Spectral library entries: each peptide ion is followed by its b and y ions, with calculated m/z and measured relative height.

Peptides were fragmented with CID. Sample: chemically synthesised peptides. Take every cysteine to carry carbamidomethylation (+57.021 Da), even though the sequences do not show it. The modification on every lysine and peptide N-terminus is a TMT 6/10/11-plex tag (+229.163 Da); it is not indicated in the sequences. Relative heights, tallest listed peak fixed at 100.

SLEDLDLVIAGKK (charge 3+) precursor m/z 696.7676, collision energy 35
317.202:7 [b1]
367.270:4 [y2++]
376.276:19 [y1]
395.781:25 [y3++]
430.286:8 [b2]
431.300:26 [y4++]
487.842:45 [y5++]
537.376:19 [y6++]
559.329:18 [b3]
593.918:92 [y7++]
651.431:10 [y8++]
674.356:60 [b4]
707.974:42 [y9++]
733.534:10 [y2]
765.487:13 [y10++]
787.440:8 [b5]
790.555:60 [y3]
830.008:12 [y11++]
857.014:17 [b12++]
861.592:60 [y4]
886.550:12 [y12++]
902.467:100 [b6]
974.676:35 [y5]
1015.551:37 [b7]
1073.745:8 [y6]
1114.619:30 [b8]
1186.829:2 [y7]
1227.703:9 [b9]
1298.740:5 [b10]
1301.856:2 [y8]
1355.762:1 [b11]

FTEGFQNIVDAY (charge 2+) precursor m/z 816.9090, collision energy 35
253.118:2 [y2]
368.145:9 [y3]
377.239:14 [b1]
467.214:11 [y4]
478.286:2 [b2]
580.298:5 [y5]
607.329:93 [b3]
664.350:9 [b4]
694.341:7 [y6]
939.477:11 [b6]
969.468:5 [y8]
1026.489:100 [y9]
1053.520:14 [b7]
1166.604:39 [b8]
1256.579:14 [y11]
1265.673:32 [b9]
1380.700:7 [b10]

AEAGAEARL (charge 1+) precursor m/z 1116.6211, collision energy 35
359.240:27 [y3]
430.250:12 [b2]
488.283:1 [y4]
501.287:10 [b3]
558.308:15 [b4]
559.320:3 [y5]
616.341:6 [y6]
629.346:27 [b5]
687.378:100 [y7]
758.388:82 [b6]
816.421:4 [y8]
829.425:31 [b7]
985.526:62 [b8]

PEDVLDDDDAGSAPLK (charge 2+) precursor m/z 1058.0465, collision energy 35
376.276:37 [y1]
456.266:19 [b2]
489.360:5 [y2]
571.292:99 [b3]
586.413:100 [y3]
657.450:20 [y4]
670.361:22 [b4]
744.482:12 [y5]
772.904:29 [y13++]
783.445:26 [b5]
801.503:27 [y6]
830.417:1 [y14++]
872.540:90 [y7]
898.472:77 [b6]
987.567:67 [y8]
1013.499:71 [b7]
1102.594:54 [y9]
1128.526:57 [b8]
1217.621:56 [y10]
1243.553:87 [b9]
1314.590:16 [b10]
1332.648:19 [y11]
1371.611:8 [b11]
1445.732:18 [y12]
1458.643:15 [b12]
1529.680:29 [b13]
1544.801:43 [y13]
1659.828:8 [y14]
1739.817:7 [b15]

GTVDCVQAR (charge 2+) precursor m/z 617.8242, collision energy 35
175.119:3 [y1]
246.156:2 [y2]
287.192:3 [b1]
374.215:4 [y3]
388.239:7 [b2]
424.208:1 [y7++]
473.283:5 [y4]
474.732:2 [y8++]
487.308:9 [b3]
602.335:100 [b4]
633.314:89 [y5]
748.341:9 [y6]
762.365:17 [b5]
847.409:8 [y7]
861.434:19 [b6]
948.457:6 [y8]
989.492:14 [b7]
1060.529:18 [b8]

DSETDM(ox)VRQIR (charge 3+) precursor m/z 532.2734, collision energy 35
345.197:20 [b1]
409.737:100 [y6++]
517.774:60 [y8++]
561.272:40 [b3]
625.812:40 [y10++]
654.309:20 [b9++]
710.851:60 [b10++]
777.346:80 [b5]

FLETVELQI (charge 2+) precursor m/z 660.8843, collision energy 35
260.160:14 [y2]
373.245:7 [y3]
377.239:2 [b1]
490.323:5 [b2]
502.287:12 [y4]
601.356:5 [y5]
619.365:7 [b3]
702.403:2 [y6]
720.413:7 [b4]
819.481:45 [b5]
948.524:100 [b6]
1061.608:50 [b7]

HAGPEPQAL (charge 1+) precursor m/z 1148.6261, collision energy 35
367.229:13 [b1]
428.250:16 [y4]
438.266:26 [b2]
495.288:16 [b3]
592.340:2 [b4]
654.346:6 [y6]
711.367:11 [y7]
721.383:100 [b5]
782.404:26 [y8]
818.436:3 [b6]
946.494:41 [b7]
1017.531:46 [b8]